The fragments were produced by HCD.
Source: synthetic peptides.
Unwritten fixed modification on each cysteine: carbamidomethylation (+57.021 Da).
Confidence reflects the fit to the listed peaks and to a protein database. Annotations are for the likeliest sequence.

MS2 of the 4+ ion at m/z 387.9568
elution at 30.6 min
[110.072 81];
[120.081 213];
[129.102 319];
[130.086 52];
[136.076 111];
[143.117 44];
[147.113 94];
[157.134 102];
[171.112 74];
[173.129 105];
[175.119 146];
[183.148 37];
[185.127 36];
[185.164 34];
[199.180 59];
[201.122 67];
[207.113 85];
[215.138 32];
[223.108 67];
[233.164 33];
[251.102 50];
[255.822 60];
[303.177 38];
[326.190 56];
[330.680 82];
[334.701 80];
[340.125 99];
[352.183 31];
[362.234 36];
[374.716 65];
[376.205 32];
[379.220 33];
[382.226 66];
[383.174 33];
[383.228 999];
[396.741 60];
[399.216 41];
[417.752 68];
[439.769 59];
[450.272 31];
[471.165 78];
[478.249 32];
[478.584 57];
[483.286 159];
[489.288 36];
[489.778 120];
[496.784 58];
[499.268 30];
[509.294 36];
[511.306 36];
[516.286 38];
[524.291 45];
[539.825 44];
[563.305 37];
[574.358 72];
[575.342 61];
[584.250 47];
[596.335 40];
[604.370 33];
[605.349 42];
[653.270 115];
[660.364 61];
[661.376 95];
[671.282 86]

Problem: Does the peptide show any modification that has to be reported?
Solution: No, none to report.

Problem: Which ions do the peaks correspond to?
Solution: 110.072 [imm. H], 173.129 [internal LS-28], 175.119 [y1], 201.122 [internal LS], 255.822 [y6^3], 303.177 [y10^4], 326.190 [y5-17^2], 334.701 [y5^2], 340.125 [b3], 374.716 [y6-17^2], 383.228 [y6^2], 439.769 [y7^2], 471.165 [b4], 483.286 [y8^2], 539.825 [y9^2], 584.250 [b5], 605.349 [y10^2], 653.270 [b6-18], 671.282 [b6]

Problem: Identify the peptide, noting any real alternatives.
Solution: DSHMLSLPHLRSR, probability 0.99